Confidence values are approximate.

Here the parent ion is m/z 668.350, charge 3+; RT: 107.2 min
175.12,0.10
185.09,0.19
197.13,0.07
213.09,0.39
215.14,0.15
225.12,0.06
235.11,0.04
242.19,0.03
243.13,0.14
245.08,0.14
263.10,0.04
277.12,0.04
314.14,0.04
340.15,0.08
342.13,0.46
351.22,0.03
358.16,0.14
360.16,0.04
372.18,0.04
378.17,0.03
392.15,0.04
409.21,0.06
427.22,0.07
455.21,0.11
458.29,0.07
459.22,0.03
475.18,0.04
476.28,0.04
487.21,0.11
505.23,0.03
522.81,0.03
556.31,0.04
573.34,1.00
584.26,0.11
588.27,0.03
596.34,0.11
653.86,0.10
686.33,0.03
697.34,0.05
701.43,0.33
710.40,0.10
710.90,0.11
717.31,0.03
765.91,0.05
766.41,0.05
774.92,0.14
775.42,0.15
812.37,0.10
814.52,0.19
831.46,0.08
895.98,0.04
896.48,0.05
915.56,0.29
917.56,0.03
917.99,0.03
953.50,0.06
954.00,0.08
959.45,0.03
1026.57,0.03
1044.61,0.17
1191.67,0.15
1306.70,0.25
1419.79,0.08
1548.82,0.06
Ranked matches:
1) PDEIEIDFETLKPSTLR, probability 99%
PTMs: none; Elemental formula: C89H143N21O31; Calculated mass: 2002.0259 Da; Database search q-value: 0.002; Source protein: Bromodomain-containing protein 4 (BRD4, O60885); Position in protein: 649-665; Measured neutral mass: 2002.028 Da; Specificity: one end was not made by the enzyme
Matched peaks:
y5: 573.34
b3: 342.13
b2: 213.09
y6: 701.43
y8: 915.56
y11: 1306.70
y7: 814.52
a2: 185.09
y9: 1044.61
y13^2+ M+1: 775.42
int(TL): 215.14
y10: 1191.67
int(DE): 245.08
y13^2+: 774.92
int(EI): 243.13
int(DEI): 358.16
y12^2+ M+1: 710.90
b5: 584.26
b4: 455.21
int(DEIE): 487.21
y10^2+: 596.34
y12^2+: 710.40
y11^2+: 653.86
y1: 175.12
b7: 812.37
y16^2+ M+1: 954.00
y12: 1419.79
int(DEI-H2O): 340.15
y14^2+: 831.46
a4: 427.22
int(TL-H2O): 197.13
y8^2+: 458.29
y16^2+: 953.50
y13: 1548.82
int(EI-H2O): 225.12
y13-H2O^2+ M+1: 766.41
y15^2+ M+1: 896.48
b6: 697.34
y13-H2O^2+: 765.91
int(DFE): 392.15
int(EIE): 372.18
y15^2+: 895.98
a3: 314.14
y5-NH3: 556.31
int(DF): 263.10
int(DF-CO): 235.11
int(FE): 277.12
int(FET-H2O): 360.16
y4: 476.28
int(EIDF): 505.23
y9^2+: 522.81
int(FET): 378.17
int(LK): 242.19
y6^2+: 351.22

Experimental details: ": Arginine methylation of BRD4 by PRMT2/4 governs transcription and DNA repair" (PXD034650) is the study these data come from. Biological source: Homo sapiens. The study asks how PRMT2/4-mediated arginine methylation regulates BRD4 in transcription and DNA repair. Myc-BRD4 expressed in HEK293T cells was immunoprecipitated, gel-separated and digested to map arginine methylation sites by LC-MS/MS. Conditions of this sample: strain: HEK293T; material: Myc-BRD4 immunoprecipitate gel band; genotype: overexpression of Myc-BRD4. Digestion enzyme: trypsin. Mass spectrometer Orbitrap Fusion Lumos, fragmentation HCD.